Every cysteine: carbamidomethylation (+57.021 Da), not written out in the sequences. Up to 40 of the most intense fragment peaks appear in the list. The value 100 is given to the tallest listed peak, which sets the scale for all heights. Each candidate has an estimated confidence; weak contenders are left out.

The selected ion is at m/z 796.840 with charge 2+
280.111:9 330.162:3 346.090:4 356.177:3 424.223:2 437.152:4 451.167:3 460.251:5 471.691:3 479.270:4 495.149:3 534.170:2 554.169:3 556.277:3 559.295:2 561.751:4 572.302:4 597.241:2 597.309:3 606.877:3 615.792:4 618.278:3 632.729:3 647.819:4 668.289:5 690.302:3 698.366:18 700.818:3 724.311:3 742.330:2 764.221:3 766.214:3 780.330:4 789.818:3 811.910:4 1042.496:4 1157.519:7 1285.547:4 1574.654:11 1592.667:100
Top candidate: CFEDDDITHVEGR, 90%
Chemical formula: C65H97N19O26S; Monoisotopic mass: 1591.6573 Da; Intensity explained: 57%; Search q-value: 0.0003; Protein's organism: Brucella abortus; Precursor neutral mass: 1591.665 Da; Order not shown by the fragments: C1-F2, D4-I7, V10-R13
Marked peaks:
280.111 9 a2+
330.162 3 n/a
346.090 4 n/a
356.177 3 n/a
424.223 2 n/a
437.152 4 b3+
451.167 3 n/a
460.251 5 y4+
471.691 3 n/a
479.270 4 n/a
495.149 3 n/a
534.170 2 b4-H2O+
554.169 3 n/a
556.277 3 n/a
559.295 2 n/a
561.751 4 n/a
572.302 4 n/a
597.241 2 n/a
597.309 3 y5+
606.877 3 n/a
615.792 4 n/a
618.278 3 n/a
632.729 3 n/a
647.819 4 n/a
668.289 5 n/a
690.302 3 n/a
698.366 18 y6+
700.818 3 n/a
724.311 3 n/a
742.330 2 n/a
764.221 3 b6-H2O+
766.214 3 n/a
780.330 4 n/a
789.818 3 n/a
811.910 4 n/a
1042.496 4 n/a
1157.519 7 n/a
1285.547 4 y11+
1574.654 11 n/a
1592.667 100 parent+

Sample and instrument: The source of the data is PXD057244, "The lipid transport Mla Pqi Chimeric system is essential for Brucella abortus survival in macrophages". Organism: Brucella abortus. Digestion: trypsin. Spectra were acquired on timsTOF Pro.